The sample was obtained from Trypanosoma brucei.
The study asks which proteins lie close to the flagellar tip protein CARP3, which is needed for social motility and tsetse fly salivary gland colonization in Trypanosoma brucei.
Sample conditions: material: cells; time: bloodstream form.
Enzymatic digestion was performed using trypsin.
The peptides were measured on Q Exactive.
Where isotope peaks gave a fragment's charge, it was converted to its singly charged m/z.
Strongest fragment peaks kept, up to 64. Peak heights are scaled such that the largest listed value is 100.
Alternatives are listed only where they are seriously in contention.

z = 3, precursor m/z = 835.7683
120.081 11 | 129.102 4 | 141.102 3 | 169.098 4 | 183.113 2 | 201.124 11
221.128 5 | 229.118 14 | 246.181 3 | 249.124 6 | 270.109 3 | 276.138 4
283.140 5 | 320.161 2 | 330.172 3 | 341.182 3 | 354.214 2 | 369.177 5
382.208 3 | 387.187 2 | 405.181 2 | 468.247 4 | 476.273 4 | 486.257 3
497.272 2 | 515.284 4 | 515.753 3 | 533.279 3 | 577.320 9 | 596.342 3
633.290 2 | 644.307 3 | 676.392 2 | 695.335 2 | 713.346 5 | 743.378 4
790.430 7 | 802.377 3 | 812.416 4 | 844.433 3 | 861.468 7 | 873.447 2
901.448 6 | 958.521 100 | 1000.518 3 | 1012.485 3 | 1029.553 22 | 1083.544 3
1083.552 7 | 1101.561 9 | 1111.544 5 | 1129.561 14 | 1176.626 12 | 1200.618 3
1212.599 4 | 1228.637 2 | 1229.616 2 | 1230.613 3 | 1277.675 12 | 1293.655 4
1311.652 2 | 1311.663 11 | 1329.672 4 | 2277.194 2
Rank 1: VETGVM[Oxidation]KPGDVVTFAPANVTTEVK 99%
PTMs: oxidation on M6
Formula: C110H181N27O37S
Share of listed intensity explained: 82%
Backbone bonds with an ion: 16 of 23
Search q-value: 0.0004
Assigned peaks:
  246.181 y2
  476.273 y4
  577.320 y5
  676.392 y6
  790.430 y7
  861.468 y8
  958.521 y9
  1029.553 y10
  515.284 y10++
  1176.626 y11
  1277.675 y12
  2277.194 y22
  229.118 b2
  387.187 b4
  486.257 b5
  633.290 b6
  515.753 b10++
  1129.561 b11
  1228.637 b12
  1329.672 b13
  129.102 y1-H2O
  844.433 y8-NH3
  369.177 b4-H2O
  468.247 b5-H2O
  743.378 b7-H2O
  1012.485 b10-H2O
  1111.544 b11-H2O
  1311.663 b13-H2O
  201.124 a2
  1101.561 a11
  141.102 int. AP-CO
  169.098 int. AP
  221.128 int. TF-CO
  249.124 int. TF
  270.109 int. PGD
  276.138 int. M[Oxidation]K
  283.140 int. PAN
  320.161 int. TFA
  382.208 int. PANV
  405.181 int. TGVM[Oxidation]
  120.081 Imm-F